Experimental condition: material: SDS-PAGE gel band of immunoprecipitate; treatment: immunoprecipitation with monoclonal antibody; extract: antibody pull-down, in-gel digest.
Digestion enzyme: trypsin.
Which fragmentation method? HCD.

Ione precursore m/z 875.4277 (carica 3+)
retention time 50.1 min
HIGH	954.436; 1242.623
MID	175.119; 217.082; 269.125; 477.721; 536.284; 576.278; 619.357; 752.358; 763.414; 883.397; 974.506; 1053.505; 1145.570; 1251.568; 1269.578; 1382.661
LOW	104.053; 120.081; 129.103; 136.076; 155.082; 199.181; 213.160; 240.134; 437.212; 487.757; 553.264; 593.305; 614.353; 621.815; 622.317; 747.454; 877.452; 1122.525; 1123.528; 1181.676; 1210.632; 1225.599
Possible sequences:
- HGLEVSEMAVSELPGNPNAVW(diox)TVR [highly likely]
Formula: C113H178N32O38S; Precursor error: -3.3 ppm; Share of listed intensity explained: 82%; Precursor neutral mass: 2623.261 Da
Annotated peaks: 175.119 -> y1, 593.305 -> y4, 763.414 -> y6, 877.452 -> y7, 974.506 -> y8, 487.757 -> y8(2+), 1145.570 -> y10, 1242.623 -> y11, 621.815 -> y11(2+), 437.212 -> b4, 536.284 -> b5, 752.358 -> b7, 883.397 -> b8, 954.436 -> b9, 477.721 -> b9(2+), 1053.505 -> b10, 1269.578 -> b12, 1382.661 -> b13, 576.278 -> y4-NH3, 1122.525 -> b11-H2O, 1251.568 -> b12-H2O, 155.082 -> int PG, 217.082 -> int SE, 269.125 -> int PGN, 104.053 -> imm. M, 622.317 -> y11(2+) 13C, 1123.528 -> b11-H2O 13C